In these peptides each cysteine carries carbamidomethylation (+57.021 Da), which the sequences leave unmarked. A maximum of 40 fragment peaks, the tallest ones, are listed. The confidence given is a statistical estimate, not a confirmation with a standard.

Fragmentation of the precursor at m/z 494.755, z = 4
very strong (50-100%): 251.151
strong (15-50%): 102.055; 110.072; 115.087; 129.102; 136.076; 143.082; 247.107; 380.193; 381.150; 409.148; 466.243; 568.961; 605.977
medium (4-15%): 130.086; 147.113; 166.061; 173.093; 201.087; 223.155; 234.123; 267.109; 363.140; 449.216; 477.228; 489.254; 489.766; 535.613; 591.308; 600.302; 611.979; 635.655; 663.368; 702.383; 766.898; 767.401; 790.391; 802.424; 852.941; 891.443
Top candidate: AAETAEAAKNKTAETAEAAK
Reliability: 90%
Molecular formula: C81H138N24O33; Intensity explained: 38%; Cleavages seen: 9 of 19; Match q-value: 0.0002; Stretches of unproven order: A7-K11, A13-A19
Annotated peaks: y_1 at 147.113; y_8 at 790.391; y_9 at 891.443; y_14^2+ at 702.383; y_15^2+ at 766.898; y_16^2+ at 802.424; y_17^2+ at 852.941; y_17^3+ at 568.961; y_18^3+ at 611.979; y_19^3+ at 635.655; b_2 at 143.082; y_1-H2O at 129.102; y_1-NH3 at 130.086; a_2 at 115.087; Imm-E at 102.055; y_15^2+ isotope at 767.401

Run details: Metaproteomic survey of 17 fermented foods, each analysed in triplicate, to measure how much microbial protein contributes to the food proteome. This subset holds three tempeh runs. Sample conditions: material: tempeh; extract: SDS lysate, S-Trap tryptic peptides. The peptides result from digestion with trypsin. Note that the data were acquired on Orbitrap Exploris 480 with HCD fragmentation.